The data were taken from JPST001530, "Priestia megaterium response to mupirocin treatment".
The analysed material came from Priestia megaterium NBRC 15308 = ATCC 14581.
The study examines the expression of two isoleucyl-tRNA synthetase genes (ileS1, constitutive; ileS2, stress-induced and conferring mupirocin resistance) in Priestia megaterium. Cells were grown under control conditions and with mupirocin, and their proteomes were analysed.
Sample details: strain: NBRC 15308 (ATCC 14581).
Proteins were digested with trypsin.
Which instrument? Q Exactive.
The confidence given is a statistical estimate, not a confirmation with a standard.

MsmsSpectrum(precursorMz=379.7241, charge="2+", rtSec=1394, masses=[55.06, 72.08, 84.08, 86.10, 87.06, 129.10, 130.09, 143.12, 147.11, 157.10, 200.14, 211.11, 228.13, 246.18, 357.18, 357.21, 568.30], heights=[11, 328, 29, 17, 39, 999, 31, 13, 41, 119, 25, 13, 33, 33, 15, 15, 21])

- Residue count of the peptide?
  The peptide is 7 residues long.

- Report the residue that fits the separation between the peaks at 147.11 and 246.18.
  Observed difference: 99.07. Matching residue: valine (V). Residue mass: 99.07.

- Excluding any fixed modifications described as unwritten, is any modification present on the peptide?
  No, there is none to report.

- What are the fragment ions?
  147.11 -> y1 | 246.18 -> y2 | 157.10 -> b2 | 130.09 -> y1-17 | 357.21 -> y3-18 | 129.10 -> a2 | 200.14 -> internal NL-28 | 228.13 -> internal NL | 357.18 -> internal NLE | 72.08 -> immonium V | 84.08 -> immonium K-17 | 86.10 -> immonium L/I | 87.06 -> immonium N

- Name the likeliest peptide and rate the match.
  GVNLEVK
Reliability: very strong

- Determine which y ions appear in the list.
  y1 and y2.